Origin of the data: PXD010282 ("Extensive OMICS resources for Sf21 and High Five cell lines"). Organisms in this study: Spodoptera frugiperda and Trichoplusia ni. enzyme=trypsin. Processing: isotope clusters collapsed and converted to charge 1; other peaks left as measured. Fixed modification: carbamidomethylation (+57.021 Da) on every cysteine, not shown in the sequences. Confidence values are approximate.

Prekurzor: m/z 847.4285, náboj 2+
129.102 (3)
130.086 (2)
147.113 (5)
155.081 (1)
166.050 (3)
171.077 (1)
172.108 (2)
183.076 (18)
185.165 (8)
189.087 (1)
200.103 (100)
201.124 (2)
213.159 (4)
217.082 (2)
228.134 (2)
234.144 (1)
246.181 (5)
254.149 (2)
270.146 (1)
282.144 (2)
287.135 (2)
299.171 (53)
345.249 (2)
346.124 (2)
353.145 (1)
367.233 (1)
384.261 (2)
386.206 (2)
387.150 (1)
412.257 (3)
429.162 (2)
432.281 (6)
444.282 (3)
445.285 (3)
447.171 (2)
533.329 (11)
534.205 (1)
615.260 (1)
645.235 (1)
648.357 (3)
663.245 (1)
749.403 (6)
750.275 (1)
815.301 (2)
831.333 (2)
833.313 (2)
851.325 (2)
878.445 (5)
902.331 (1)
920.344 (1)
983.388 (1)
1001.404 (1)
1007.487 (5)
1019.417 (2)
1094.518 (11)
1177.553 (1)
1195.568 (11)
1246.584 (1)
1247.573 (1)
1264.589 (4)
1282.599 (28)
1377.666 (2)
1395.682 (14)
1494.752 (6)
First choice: AQVISTSEETDTSVVK (prob. 99%)
Chemical formula: C70H120N18O30
Calculated mass: 1692.8418 Da
Precursor error: +0.4 ppm
Cleavages seen: 14 of 15
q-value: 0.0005
From protein: A-kinase anchor protein 1, mitochondrial (LOC118266851, A0A2H1WNS6)
Organism: Spodoptera frugiperda
Neutral mass: 1692.842 Da
Annotation: {"y1-H2O": 129.102, "y1-NH3": 130.086, "y1": 147.113, "int. ST-H2O": 171.077, "a2": 172.108, "b2-NH3": 183.076, "int. VI-CO": 185.165, "int. ST": 189.087, "b2": 200.103, "int. IS": 201.124, "int. VI": 213.159, "int. SE": 217.082, "int. QV": 228.134, "y2": 246.181, "b3-NH3": 282.144, "b3": 299.171, "y3": 345.249, "int. SEE": 346.124, "a4": 384.261, "b4": 412.257, "y4": 432.281, "int. TSEE": 447.171, "y5": 533.329, "y6": 648.357, "y7": 749.403, "y8": 878.445, "y9": 1007.487, "y10": 1094.518, "y11-H2O": 1177.553, "y11": 1195.568, "y12-H2O": 1264.589, "y12": 1282.599, "y13-H2O": 1377.666, "y13": 1395.682, "y14": 1494.752}